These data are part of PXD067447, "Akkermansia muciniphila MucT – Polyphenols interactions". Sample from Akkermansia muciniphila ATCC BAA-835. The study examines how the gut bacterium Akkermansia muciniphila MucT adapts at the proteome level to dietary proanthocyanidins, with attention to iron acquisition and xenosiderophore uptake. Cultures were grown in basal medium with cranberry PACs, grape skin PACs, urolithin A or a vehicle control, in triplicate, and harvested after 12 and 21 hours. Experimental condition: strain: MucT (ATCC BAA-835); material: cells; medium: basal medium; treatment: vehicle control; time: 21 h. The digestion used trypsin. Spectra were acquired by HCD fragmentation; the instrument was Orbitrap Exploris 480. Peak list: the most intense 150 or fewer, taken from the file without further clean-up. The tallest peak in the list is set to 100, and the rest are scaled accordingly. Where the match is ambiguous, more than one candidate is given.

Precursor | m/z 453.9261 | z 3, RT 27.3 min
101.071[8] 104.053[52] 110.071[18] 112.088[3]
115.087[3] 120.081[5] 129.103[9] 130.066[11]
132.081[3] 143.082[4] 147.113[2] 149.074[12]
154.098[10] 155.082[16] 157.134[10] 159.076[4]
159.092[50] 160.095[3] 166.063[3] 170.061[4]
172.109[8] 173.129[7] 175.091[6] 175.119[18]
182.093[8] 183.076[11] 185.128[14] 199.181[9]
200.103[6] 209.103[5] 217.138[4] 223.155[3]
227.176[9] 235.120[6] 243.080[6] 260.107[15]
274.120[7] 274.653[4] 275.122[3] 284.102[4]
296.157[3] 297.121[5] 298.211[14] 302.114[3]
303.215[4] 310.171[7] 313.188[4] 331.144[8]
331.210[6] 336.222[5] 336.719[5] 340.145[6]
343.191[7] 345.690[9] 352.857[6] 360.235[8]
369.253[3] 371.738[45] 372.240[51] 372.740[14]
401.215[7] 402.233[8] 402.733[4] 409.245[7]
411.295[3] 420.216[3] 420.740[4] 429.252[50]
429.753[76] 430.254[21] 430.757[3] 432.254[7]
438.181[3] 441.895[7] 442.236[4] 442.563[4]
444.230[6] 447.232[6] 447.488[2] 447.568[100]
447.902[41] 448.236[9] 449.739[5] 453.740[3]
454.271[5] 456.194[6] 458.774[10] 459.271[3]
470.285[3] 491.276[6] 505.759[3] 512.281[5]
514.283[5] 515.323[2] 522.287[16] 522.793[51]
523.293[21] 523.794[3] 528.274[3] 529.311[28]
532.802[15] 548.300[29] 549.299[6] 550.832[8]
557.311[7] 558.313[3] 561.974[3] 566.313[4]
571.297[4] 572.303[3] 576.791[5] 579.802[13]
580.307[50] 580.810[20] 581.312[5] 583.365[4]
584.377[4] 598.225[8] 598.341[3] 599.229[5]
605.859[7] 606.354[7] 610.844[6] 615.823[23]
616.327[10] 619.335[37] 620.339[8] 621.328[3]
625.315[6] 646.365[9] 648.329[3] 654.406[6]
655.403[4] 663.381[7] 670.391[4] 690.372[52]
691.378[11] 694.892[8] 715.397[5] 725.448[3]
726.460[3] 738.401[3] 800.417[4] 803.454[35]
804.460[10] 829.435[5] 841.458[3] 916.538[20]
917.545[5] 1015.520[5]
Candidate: MQAIILAAGMGKR
Match probability: 99%
PTMs: none | Elemental formula: C58H106N18O15S2 | Calculated mass: 1358.7526 Da | Mass error: +2.8 ppm | Explained intensity: 28% | Cleavages seen: 11 of 12 | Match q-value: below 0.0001 | Protein match: Aminotransferase (Amuc_1749, B2UML1) | Organism: Akkermansia muciniphila | Measured neutral mass: 1358.756 Da
Explained peaks: immonium M at 104.053; y7 at 690.372; y6 at 619.335; y8 at 803.454; y5 at 548.300; y9 at 916.538; y1 at 175.119; b2 at 260.107; int(AII) at 298.211; y7 13C at 691.378; y8 13C at 804.460; y9 2+ at 458.774; y7 2+ at 345.690; b3 at 331.144; y3 at 360.235; immonium Q at 101.071; y11 2+ at 550.832; y3-NH3 2+ at 172.109; y6 13C at 620.339; y8 2+ at 402.233; y12-NH3 2+ at 606.354; y6 2+ at 310.171; b5 at 557.311; b4 at 444.230; y5 13C at 549.299; y4 at 491.276; b2-NH3 at 243.080; int(AAG) at 200.103; y9 13C at 917.545; int(QAI) at 313.188; y8 2+ 13C at 402.733; y2 at 303.215; y5 2+ at 274.653; b6 at 670.391; b5 13C at 558.313; int(ILAA) at 369.253; int(AIIL) at 411.295; immonium R-NH3 at 112.088; y10 2+ at 515.323
Probable co-eluting peptide: MAHILPHWNWPERK (4+, m/z 454.49): y1 at 147.113; b3 at 340.145; y3 at 432.254; y4 at 529.311; b5 at 566.313; y6 at 829.435